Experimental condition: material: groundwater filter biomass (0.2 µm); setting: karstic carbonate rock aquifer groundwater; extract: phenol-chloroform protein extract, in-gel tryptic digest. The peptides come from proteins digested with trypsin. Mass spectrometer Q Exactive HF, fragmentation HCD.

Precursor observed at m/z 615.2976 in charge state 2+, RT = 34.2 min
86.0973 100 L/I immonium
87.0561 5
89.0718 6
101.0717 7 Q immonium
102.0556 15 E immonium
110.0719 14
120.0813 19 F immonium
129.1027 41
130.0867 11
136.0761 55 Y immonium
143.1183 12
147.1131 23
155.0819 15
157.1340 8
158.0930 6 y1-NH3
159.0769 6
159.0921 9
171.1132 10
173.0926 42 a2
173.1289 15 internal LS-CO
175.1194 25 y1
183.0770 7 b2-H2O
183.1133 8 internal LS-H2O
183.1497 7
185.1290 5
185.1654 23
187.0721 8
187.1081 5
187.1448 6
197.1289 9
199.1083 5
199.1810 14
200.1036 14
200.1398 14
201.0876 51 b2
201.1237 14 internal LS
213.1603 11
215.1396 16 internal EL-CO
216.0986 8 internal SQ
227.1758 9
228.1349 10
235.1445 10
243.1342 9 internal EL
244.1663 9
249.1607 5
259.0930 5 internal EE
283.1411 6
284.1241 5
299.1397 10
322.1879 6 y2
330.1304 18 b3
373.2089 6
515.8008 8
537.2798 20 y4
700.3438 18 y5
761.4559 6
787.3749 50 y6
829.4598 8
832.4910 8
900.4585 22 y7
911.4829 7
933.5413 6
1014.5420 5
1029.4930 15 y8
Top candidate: AEELSYSQFR
Posterior probability: 0.75
Other candidates: AEEISYSQFR (prob. 0.25)
Leucine and isoleucine cannot be told apart here.
Observed mass: 1228.581 Da